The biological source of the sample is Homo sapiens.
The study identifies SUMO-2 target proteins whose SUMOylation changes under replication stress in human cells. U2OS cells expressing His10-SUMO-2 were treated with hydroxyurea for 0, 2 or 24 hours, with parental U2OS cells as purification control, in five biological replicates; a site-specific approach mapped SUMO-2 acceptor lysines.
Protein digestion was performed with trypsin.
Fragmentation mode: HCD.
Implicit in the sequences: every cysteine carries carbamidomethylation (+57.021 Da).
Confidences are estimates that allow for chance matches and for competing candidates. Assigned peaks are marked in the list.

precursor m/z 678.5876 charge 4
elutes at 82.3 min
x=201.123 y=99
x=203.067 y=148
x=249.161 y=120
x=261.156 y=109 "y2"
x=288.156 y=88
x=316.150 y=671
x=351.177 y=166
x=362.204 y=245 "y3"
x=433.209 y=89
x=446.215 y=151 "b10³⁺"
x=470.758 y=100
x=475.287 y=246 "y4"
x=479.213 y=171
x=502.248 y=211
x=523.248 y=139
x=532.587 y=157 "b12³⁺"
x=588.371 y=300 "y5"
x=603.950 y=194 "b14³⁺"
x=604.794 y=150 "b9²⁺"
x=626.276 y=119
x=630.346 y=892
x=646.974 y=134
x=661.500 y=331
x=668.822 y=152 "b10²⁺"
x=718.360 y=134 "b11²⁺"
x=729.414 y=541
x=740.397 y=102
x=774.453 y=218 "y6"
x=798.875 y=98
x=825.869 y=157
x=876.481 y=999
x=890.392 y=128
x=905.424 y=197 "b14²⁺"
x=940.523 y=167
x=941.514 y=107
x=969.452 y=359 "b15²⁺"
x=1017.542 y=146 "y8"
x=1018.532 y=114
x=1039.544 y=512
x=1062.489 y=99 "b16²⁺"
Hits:
1. RLPCM[+15.9949]HLFHQVCVDQWLITNK 0.99
Mods: oxidation on M5; Calculated monoisotopic mass: 2710.3294 Da; Error: -3.0 ppm; Source protein: E3 ubiquitin-protein ligase Arkadia (RNF111, Q6ZNA4); Protein positions: 957-977; Protein's organism: Homo sapiens; Measured neutral mass: 2710.321 Da